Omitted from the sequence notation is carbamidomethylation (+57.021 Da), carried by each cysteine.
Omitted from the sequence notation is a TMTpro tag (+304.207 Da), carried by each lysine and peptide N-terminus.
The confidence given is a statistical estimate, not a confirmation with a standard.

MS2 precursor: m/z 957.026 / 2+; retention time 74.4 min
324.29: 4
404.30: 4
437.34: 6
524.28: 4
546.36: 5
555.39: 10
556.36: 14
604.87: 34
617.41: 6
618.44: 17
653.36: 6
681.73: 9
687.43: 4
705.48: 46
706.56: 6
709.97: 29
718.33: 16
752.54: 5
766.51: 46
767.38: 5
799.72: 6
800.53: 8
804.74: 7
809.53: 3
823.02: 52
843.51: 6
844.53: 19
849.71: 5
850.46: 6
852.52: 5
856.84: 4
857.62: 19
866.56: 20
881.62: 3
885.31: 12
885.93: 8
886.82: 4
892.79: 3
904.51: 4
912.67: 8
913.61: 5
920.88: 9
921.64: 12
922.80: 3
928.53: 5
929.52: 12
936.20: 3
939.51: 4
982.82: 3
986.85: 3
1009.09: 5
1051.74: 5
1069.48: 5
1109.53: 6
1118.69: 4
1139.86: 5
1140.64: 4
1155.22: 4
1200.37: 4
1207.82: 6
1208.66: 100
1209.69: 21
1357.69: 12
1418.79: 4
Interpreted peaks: y6 at 705.48; y14 at 1357.69; b2 +HN at 556.36; b3 +P at 653.36; b9 at 1109.53; b9++ at 555.39; b10 +V at 1208.66; b10++ at 604.87; b12 +PL at 1418.79; b12++ at 709.97; b13++ +L at 766.51; b14++ +L at 823.02; b15++ +S at 866.56; y6-H2O at 687.43; y8-H2O or b15-H2O++ at 857.62; y6 iso1 at 706.56; b10 iso1 at 1209.69
Leading candidate: HNPGGPSSAVPLLLSY
Probability correct: 0.99
Monoisotopic mass: 1912.0379 Da; Intensity explained: 59%; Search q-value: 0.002; Protein's organism: Homo sapiens; Termini: one end was not made by the enzyme; Residues the ladder does not order: H1-N2, G4-A9, P11-L12

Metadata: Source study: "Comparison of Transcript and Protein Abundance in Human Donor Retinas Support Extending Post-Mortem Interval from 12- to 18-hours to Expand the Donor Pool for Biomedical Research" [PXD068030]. Species sampled: Homo sapiens. Experimental condition: material: retina (macular punch inferior to fovea); mixed in multiplex: post-mortem interval 12 h and 18 h, 7 donors; fraction: high pH fraction 27% acetonitrile. Enzyme: trypsin. Which instrument and fragmentation? Orbitrap Eclipse and CID. Fragments were measured at unit resolution, so match them within 0.5 m/z.